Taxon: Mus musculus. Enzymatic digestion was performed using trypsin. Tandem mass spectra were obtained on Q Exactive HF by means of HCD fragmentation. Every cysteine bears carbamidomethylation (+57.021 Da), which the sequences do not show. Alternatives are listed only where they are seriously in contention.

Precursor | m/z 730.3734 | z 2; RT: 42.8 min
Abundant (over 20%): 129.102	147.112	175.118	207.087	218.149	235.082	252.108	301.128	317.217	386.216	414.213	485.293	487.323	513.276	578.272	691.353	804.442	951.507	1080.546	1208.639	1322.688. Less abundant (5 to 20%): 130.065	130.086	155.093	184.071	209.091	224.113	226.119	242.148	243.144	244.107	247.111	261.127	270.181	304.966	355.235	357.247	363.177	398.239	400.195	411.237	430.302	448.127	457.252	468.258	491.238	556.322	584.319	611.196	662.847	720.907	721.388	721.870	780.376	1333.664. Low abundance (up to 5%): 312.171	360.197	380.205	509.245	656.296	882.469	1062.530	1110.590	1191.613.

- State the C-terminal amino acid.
  Arginine, i.e. R.

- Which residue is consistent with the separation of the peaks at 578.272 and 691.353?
  The spacing of 113.081 matches leucine or isoleucine (L/I), whose residue mass is 113.084.

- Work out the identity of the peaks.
  175.118 = y1 +R, 360.197 = y3 +AN, 491.238 = y4 +M, 578.272 = y5 +S, 691.353 = y6 +L, 804.442 = y7 +L, 951.507 = y8 +F, 1080.546 = y9 +E, 1208.639 = y10 +K, 1322.688 = y11 +N, 252.108 = b2 +HN, 380.205 = b3 +K, 509.245 = b4 +E, 882.469 = b7 +FLL, 1062.530 = y9-H2O, 1191.613 = y10-NH3, 235.082 = b2-NH3, 363.177 = b3-NH3, 224.113 = a2, 721.870 = precursor-NH3++, 243.144 = internal-NK

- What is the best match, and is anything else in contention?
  {"HNKEFLLSMANR": 0.99}